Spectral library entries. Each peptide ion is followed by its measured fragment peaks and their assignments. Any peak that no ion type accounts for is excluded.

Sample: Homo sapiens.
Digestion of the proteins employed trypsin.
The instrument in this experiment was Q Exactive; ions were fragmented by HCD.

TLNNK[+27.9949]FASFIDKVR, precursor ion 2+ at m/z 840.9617
158.093,6 y1-NH3
175.120,52 y1
187.145,100 a2
197.130,7 b2-H2O
215.140,44 b2
228.135,8 int. LN
229.094,7 int. NN
271.142,12 int. NK[+27.9949]
311.171,7 b3-H2O
329.183,10 b3
385.182,15 int. NNK[+27.9949]
402.285,55 y3
425.214,9 b4-H2O
443.226,11 b4
517.309,13 y4
582.285,9 b5-NH3
733.890,9 y12²⁺
777.454,28 y6
864.506,48 y7
935.540,73 y8
1082.599,85 y9
1238.692,25 y10
1352.722,12 y11
Posterior probability: 90%